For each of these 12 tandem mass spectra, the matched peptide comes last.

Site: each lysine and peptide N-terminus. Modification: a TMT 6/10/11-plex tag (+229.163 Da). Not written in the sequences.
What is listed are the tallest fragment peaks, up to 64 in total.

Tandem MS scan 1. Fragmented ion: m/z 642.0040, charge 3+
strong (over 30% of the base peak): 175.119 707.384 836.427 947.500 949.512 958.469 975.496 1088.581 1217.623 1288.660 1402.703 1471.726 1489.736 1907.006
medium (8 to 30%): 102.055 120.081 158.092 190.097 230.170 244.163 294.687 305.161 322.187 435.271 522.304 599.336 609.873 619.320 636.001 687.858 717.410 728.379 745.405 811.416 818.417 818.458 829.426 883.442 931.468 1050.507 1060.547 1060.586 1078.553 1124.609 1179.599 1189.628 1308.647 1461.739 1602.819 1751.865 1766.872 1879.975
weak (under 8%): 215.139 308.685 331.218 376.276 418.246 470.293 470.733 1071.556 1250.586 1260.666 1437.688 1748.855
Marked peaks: 1217.623 b8 | 707.384 y6 | 975.496 b6 | 1402.703 b10 | 836.427 y7 | 1288.660 b9 | 175.119 y1 | 1489.736 b11 | 947.500 a6 | 1471.726 b11-H2O | 949.512 y8 | 958.469 b6-NH3 | 1088.581 b7 | 305.161 y2-NH3 | 1189.628 a8 | 728.379 b4-NH3 | 636.001 precursor-H2O^3+ | 745.405 b4 | 599.336 b3-NH3 | 522.304 y4 | 717.410 a4 | 1461.739 a11 | 230.170 cleaved tag | 322.187 y2 | 1060.586 a7 | 1179.599 y10 | 120.081 imm F | 1078.553 y9 | 829.426 b5-NH3 | 158.092 y1-NH3 | 818.417 y7-H2O | 102.055 imm E | 619.320 y5-NH3 | 1308.647 y11 | 435.271 y3 | 1602.819 b12 | 1060.547 y9-H2O | 244.163 b2^2+ | 1260.666 a9 | 1071.556 b7-NH3 | 470.293 b2-NH3 | 1437.688 y12 | 308.685 b3^2+ | 331.218 b1 | 418.246 y3-NH3
Sequence: TREETELEANSIFR
Reliability: 99%
Chemical formula: C79[13C]4H135N22[15N]O29
Measured neutral mass: 1922.990 Da

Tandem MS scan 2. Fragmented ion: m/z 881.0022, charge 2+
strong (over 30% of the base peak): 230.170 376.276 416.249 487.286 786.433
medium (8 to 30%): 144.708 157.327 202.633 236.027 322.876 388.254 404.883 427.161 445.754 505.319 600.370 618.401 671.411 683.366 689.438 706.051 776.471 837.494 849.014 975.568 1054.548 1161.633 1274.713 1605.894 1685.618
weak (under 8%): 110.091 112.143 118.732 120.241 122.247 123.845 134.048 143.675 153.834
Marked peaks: 230.170 cleaved tag | 376.276 y1 | 487.286 b2 | 786.433 b5 | 416.249 b1 | 600.370 b3 | 1161.633 y9 | 505.319 y2 | 975.568 y7 | 689.438 y4 | 1274.713 y10 | 388.254 a1 | 776.471 y5 | 671.411 b4 | 1054.548 b8-H2O | 618.401 y3
Sequence: WAIADAQSAIEK
Reliability: 99%
Chemical formula: C74[13C]8H131N17[15N]2O23
Measured neutral mass: 1759.990 Da

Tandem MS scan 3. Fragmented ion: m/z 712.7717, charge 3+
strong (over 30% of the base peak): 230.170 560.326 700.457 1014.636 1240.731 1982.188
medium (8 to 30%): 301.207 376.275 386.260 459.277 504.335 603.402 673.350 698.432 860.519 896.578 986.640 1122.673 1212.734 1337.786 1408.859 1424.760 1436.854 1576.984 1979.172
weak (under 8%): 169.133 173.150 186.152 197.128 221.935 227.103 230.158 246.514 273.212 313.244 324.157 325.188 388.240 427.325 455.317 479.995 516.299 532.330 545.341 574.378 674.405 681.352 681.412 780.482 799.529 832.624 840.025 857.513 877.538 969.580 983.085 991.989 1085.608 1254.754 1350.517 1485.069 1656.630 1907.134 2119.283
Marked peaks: 700.457 y4 | 230.170 cleaved tag | 1014.636 b6 | 1240.731 b8 | 560.326 b4 | 504.335 y2 | 896.578 y6 | 376.275 y1 | 1408.859 a10 | 459.277 b3 | 1436.854 b10 | 1122.673 y8 | 1337.786 b9 | 986.640 a6 | 1212.734 a8 | 301.207 b1 | 1576.984 y10 | 603.402 y3 | 455.317 PK internal | 169.133 PV-CO internal | 388.240 b2 | 532.330 a4 | 197.128 PV internal | 799.529 y5 | 273.212 a1 | 681.412 PKPE internal | 877.538 PKPEPV internal | 324.157 PEP internal | 325.188 PVQ internal | 780.482 y10-NH3^2+ | 427.325 PK-CO internal | 227.103 PE internal
Sequence: ASATPKPEPVPVQK
Reliability: 99%
Chemical formula: C89[13C]12H169N20[15N]3O26
Measured neutral mass: 2135.293 Da

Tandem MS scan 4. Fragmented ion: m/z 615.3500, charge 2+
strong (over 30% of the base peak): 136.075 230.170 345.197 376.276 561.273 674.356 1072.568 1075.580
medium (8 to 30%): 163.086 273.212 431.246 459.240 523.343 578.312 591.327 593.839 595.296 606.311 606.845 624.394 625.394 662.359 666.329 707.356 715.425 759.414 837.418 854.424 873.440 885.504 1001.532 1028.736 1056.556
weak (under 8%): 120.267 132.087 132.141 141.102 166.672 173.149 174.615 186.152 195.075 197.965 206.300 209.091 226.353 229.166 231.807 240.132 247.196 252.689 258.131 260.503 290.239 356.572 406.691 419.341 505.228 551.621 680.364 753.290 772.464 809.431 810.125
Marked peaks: 230.170 cleaved tag | 376.276 y1 | 523.343 y2 | 578.312 b4 | 707.356 b5 | 431.246 b3 | 854.424 b6
Sequence: GGSFEFK
Reliability: 85%
Chemical formula: C52[13C]8H90N10[15N]2O15
Measured neutral mass: 1228.685 Da

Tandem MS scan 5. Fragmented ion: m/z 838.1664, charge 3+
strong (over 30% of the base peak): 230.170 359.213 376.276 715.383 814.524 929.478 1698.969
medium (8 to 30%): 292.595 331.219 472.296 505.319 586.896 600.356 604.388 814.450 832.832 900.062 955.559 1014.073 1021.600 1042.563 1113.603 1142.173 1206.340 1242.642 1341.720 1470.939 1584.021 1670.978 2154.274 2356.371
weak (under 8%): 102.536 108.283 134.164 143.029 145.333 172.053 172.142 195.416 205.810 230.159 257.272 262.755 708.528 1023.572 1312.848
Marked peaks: 230.170 cleaved tag | 814.524 y5 | 929.478 b6 | 715.383 b4 | 359.213 b1 | 1698.969 b11 | 376.276 y1 | 505.319 y2 | 1242.642 b9 | 472.296 b2 | 1341.720 b10 | 604.388 y3 | 331.219 a1 | 600.356 b3 | 1584.021 y10 | 1670.978 a11 | 1470.939 y9 | 1113.603 b8 | 1042.563 b7 | 814.450 b5 | 2154.274 y15
Sequence: ELQDVDLAEVKPLVEK
Reliability: 99%
Chemical formula: C105[13C]12H197N22[15N]3O34
Measured neutral mass: 2511.477 Da

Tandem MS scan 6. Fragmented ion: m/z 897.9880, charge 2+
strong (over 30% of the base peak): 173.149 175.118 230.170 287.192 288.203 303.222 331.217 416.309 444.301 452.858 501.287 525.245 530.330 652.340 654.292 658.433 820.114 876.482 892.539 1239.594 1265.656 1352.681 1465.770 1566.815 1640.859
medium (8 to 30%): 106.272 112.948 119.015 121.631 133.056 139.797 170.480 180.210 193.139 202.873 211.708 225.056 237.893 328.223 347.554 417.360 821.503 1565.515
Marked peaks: 331.217 b1 | 230.170 cleaved tag | 175.118 y1 | 288.203 y2 | 444.301 b2 | 530.330 y4 | 658.433 b4 | 303.222 a1 | 1265.656 b9 | 416.309 a2 | 892.539 b6 | 821.503 b5 | 328.223 ILT internal
Sequence: TILTYAEEDLELR
Reliability: 99%
Chemical formula: C77[13C]4H132N17[15N]O27
Measured neutral mass: 1793.961 Da

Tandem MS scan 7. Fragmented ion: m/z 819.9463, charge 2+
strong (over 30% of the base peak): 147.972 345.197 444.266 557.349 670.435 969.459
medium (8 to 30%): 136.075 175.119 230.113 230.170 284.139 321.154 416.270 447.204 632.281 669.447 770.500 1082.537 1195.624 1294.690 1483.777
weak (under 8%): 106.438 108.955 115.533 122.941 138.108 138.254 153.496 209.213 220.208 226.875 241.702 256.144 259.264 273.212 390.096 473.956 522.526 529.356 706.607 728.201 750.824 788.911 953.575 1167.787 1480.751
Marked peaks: 557.349 b3 | 969.459 y7 | 345.197 b1 | 670.435 b4 | 444.266 b2 | 1294.690 y10 | 284.139 PW internal | 416.270 a2 | 1195.624 y9 | 230.170 cleaved tag | 1082.537 y8 | 175.119 y1 | 136.075 imm Y | 632.281 PWYNA internal | 321.154 y2-NH3 | 447.204 PWY internal | 529.356 a3 | 256.144 PW-CO internal | 953.575 b6
Sequence: DVLLPWYNAYR
Reliability: 99%
Chemical formula: C76[13C]4H116N17[15N]O19
Measured neutral mass: 1637.878 Da

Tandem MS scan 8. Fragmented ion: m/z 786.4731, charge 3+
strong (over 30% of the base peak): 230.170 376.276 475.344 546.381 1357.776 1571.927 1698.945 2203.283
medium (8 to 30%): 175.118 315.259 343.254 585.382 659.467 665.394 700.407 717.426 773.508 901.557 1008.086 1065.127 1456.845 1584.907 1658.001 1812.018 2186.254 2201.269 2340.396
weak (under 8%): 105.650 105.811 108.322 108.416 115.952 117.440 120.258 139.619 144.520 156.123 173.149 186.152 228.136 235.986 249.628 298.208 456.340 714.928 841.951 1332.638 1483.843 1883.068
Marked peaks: 230.170 cleaved tag | 376.276 y1 | 1357.776 b8 | 1698.945 b11 | 546.381 y3 | 475.344 y2 | 700.407 b4 | 343.254 b1 | 1584.907 b10 | 773.508 y5 | 659.467 y4 | 1456.845 b9 | 315.259 a1 | 1812.018 b12 | 901.557 y6 | 585.382 b3 | 1008.086 y14^2+ | 1658.001 y11 | 456.340 b2 | 1883.068 b13 | 228.136 VQ internal
Sequence: LLEDKNGEVQNLAVK
Reliability: 99%
Chemical formula: C96[13C]12H184N23[15N]3O31
Measured neutral mass: 2356.397 Da

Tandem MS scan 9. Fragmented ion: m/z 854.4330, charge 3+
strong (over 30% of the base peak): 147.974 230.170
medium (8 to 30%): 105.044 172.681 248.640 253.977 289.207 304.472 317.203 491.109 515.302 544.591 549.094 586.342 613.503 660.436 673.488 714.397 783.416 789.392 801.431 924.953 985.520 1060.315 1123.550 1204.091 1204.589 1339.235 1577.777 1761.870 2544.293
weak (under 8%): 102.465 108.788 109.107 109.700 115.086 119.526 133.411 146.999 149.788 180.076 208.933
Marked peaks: 230.170 cleaved tag | 317.203 b1 | 586.342 b4 | 660.436 y3 | 801.431 b6 | 714.397 b5 | 289.207 a1 | 985.520 b8 | 515.302 b3 | 783.416 b6-H2O
Sequence: SPTAQSPSPSNEAESSDQKR
Reliability: 90%
Chemical formula: C99[13C]8H175N29[15N]2O41
Measured neutral mass: 2560.277 Da

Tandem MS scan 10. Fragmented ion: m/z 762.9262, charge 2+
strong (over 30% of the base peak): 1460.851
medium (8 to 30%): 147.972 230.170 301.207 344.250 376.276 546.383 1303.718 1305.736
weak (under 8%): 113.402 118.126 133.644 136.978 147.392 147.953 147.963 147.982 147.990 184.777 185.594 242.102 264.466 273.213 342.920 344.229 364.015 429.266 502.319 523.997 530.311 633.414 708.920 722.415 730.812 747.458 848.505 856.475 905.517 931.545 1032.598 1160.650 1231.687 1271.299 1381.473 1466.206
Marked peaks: 230.170 cleaved tag | 376.276 y1 | 301.207 b1 | 546.383 y3 | 747.458 y5 | 848.505 y6 | 633.414 y4 | 273.213 a1 | 1160.650 y9-CH4SO | 931.545 y7-CH4SO | 429.266 b2 | 530.311 b3 | 502.319 a3
Sequence: AQTM[Oxidation]TNSGIK
Reliability: 99%
Chemical formula: C58[13C]8H115N15[15N]2O21S
Measured neutral mass: 1523.838 Da

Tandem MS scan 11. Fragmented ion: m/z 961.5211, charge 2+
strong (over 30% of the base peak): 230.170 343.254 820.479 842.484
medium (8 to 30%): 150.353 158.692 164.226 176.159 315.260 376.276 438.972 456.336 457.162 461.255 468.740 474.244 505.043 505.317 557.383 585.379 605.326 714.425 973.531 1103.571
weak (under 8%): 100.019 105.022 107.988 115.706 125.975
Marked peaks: 230.170 cleaved tag | 820.479 y5 | 842.484 b5 | 343.254 b1 | 376.276 y1 | 585.379 b3 | 456.336 b2 | 714.425 b4 | 557.383 a3 | 505.317 y2 | 315.260 a1 | 973.531 b6
Sequence: IIEEQMEPAFEK
Reliability: 99%
Chemical formula: C81[13C]8H142N16[15N]2O26S
Measured neutral mass: 1921.028 Da

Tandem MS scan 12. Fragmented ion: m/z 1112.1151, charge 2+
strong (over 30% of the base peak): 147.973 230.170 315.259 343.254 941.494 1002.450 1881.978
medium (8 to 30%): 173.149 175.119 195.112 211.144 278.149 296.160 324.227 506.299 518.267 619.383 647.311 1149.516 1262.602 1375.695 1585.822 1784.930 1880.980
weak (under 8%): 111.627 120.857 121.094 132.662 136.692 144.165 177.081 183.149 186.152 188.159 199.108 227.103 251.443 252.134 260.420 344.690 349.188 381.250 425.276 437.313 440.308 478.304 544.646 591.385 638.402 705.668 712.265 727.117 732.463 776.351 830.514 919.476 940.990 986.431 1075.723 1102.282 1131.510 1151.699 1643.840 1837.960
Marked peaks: 230.170 cleaved tag | 343.254 b1 | 315.259 a1 | 1002.450 y9 | 1149.516 y10 | 1585.822 y14 | 296.160 PPT internal | 1262.602 y11 | 647.311 y6 | 324.227 PLL internal | 1880.980 y17 | 278.149 PPT-H2O internal | 619.383 PPTPLL internal | 506.299 PPTPL internal | 175.119 y1 | 518.267 y5 | 1375.695 y12 | 940.990 y17^2+ | 437.313 PLLL internal | 776.351 y7 | 440.308 b2 | 638.402 b4 | 1131.510 y10-H2O | 425.276 TPLL internal
Sequence: LPPTPLLLFPEEEATNGR
Reliability: 99%
Chemical formula: C99[13C]4H164N23[15N]O30
Measured neutral mass: 2222.216 Da

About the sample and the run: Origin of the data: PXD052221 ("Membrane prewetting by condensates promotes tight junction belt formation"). The biological material was derived from Canis lupus familiaris. The proteins underwent trypsin digestion. The instrument in this experiment was Orbitrap Fusion Lumos.